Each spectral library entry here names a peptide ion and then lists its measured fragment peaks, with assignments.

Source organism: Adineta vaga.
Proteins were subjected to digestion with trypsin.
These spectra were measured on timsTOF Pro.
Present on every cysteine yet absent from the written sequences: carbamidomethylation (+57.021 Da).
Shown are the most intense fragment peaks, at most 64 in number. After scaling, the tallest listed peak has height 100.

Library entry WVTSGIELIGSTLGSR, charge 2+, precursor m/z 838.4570
258.160 9 a2
286.154 7 b2
358.163 28
383.266 12
443.252 11
471.246 30
513.250 6 b5-H2O
532.294 9
556.335 9
562.324 6
584.325 12
597.748 8
600.318 9
616.347 10 a6
620.337 17 y6
626.330 12 b6-H2O
627.313 7
644.340 15 b6
677.359 53 y7
691.364 15
694.378 11
730.469 6
773.382 11 b7
790.442 27 y8
830.413 12
834.432 6
877.442 22
886.462 11 b8
903.525 24 y9
954.529 6
968.508 9
973.586 10
976.492 9
978.492 12
1023.487 7
1032.560 63 y10
1060.619 12
1064.635 43
1075.551 8
1093.515 44
1104.590 16
1145.652 7 y11
1175.623 12
1194.493 45
1202.675 11 y12
1206.595 24
1227.599 7
1276.690 9
1390.759 28 y14
1507.760 10
1650.852 8
1656.879 9
1658.826 12
1658.889 16
1669.862 15
1674.725 12
1674.887 100
1676.821 34
2262.080 7
2512.073 11
2523.252 16
3350.653 30
4190.584 9
5000.000 78
Estimated probability: 0.99

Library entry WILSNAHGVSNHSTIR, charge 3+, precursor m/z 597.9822
255.150 6
272.176 15 a2
300.172 4 b2
364.197 2 y6++
382.182 3
460.569 2
476.284 6 y4
523.261 3
545.775 5 y10-NH3++
553.699 2
580.270 2
586.970 4
587.295 2
613.343 7 y5
621.241 3
636.318 4
636.352 3
646.827 7 y12++
648.282 3
679.358 4
680.826 3
689.821 2
690.342 19 y13++
695.327 5
696.829 2
715.337 3
727.383 5 y6
729.366 3
742.390 2
773.391 2
814.417 10 y7
824.394 2
831.924 5
847.351 2
913.488 7 y8
951.505 2
970.508 26 y9
1107.569 20 y10
1143.582 6
1159.536 3
1178.598 8 y11
1193.555 3
1347.569 2
1352.575 6
1360.642 6
1379.680 35 y13
1419.749 4
1465.658 8
1467.704 3
1475.734 15 y14-NH3
1486.724 3 b14-H2O
1492.765 100 y14
1502.768 3
1561.690 8
1579.716 20
1605.847 32 y15
1660.850 17
1774.907 35
1791.942 9
2387.923 7
2767.501 3
3509.686 2
4728.903 5
4890.328 2
Estimated probability: 0.99